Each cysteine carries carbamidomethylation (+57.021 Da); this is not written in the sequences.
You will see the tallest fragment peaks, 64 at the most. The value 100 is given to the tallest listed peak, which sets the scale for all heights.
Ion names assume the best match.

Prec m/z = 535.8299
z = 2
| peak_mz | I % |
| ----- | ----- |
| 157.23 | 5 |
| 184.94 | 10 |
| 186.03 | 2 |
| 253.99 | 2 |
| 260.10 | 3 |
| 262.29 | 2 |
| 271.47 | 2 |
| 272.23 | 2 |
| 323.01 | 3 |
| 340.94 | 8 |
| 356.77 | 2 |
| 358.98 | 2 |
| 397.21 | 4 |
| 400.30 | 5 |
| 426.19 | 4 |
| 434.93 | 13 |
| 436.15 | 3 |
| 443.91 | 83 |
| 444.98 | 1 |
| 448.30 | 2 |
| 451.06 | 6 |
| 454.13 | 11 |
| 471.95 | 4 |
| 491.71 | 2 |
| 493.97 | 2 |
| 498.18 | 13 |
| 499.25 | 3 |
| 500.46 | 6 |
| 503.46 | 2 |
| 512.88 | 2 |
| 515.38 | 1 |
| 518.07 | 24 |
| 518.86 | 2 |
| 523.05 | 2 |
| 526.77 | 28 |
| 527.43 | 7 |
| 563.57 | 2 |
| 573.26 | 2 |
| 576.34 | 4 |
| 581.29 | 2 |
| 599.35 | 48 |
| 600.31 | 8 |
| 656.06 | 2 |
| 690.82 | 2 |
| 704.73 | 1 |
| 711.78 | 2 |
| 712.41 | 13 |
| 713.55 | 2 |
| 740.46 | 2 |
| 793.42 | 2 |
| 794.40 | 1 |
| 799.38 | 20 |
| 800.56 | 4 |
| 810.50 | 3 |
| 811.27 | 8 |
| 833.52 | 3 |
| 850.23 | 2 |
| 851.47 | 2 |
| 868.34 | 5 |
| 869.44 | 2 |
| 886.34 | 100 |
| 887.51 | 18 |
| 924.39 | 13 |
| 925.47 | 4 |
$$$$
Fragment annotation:
y2 +LK: 260.10
y3 +H: 397.21
y4 +T: 498.18
y5 +T: 599.35
y6 +I: 712.41
y7 +S: 799.38
y7(2+): 400.30
y8 +S: 886.34
y8(2+): 443.91
b2 +AI: 184.94
b3 +S: 272.23
b4 +S: 358.98
b8: 811.27
b9 +L: 924.39
y8-18: 868.34
b3-18: 253.99
b4-18: 340.94
b5-18: 454.13
b8-18: 793.42
p-18(2+): 526.77
y4 isotope: 499.25
y5 isotope: 600.31
y6 isotope: 713.55
b8-18 isotope: 794.40
y7 isotope: 800.56
y8 isotope: 887.51
b9 isotope: 925.47
Likeliest peptide: AISSITTHLK
How sure: near certain, 99%
Calculated monoisotopic mass: 1069.6132 Da
Cleavages seen: 8 of 9
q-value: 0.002
Protein match: Chaperonin (Os05g0540300, A0A0P0WQG6)
Location: 160-169
Observed mass: 1069.645 Da
Order not shown by the fragments: A1-I2

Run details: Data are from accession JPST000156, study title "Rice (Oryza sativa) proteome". The sample analysed here came from Oryza sativa. Protease used: trypsin. The instrument was LTQ Orbitrap. MS2 resolution: low (0.5 m/z tolerance).